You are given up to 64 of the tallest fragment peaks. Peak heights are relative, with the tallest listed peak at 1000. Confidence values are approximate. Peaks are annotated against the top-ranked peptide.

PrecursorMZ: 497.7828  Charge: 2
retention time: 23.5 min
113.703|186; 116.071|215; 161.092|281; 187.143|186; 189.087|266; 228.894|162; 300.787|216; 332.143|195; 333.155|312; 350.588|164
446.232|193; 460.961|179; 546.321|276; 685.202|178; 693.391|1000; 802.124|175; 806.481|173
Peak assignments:
546.321  y5+
693.391  y6+ +F
806.481  y7+ +I
189.087  b2+ +ST
161.092  a2+
333.155  int. FNA
Proposed peptides:
  STIFNAITK [90%]
PTMs: none
Calculated monoisotopic mass: 993.5495 Da
Source protein: Ribosome-binding ATPase YchF (ychF, A0A4P9C659)
Position in protein: 14-22
Taxon: Eubacterium maltosivorans
Measured neutral mass: 993.551 Da
Order taken from the database: S1-T2, N5-K9

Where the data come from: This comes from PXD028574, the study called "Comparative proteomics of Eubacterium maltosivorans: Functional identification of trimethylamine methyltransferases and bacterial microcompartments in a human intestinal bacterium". The biological source of the sample is Eubacterium maltosivorans. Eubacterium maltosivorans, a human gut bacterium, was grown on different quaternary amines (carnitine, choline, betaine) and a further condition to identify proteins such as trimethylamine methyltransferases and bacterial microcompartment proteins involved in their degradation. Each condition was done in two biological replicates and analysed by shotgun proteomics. Digestion enzyme: trypsin. The fragmentation method was HCD, and the measurements were made on Orbitrap Exploris 480.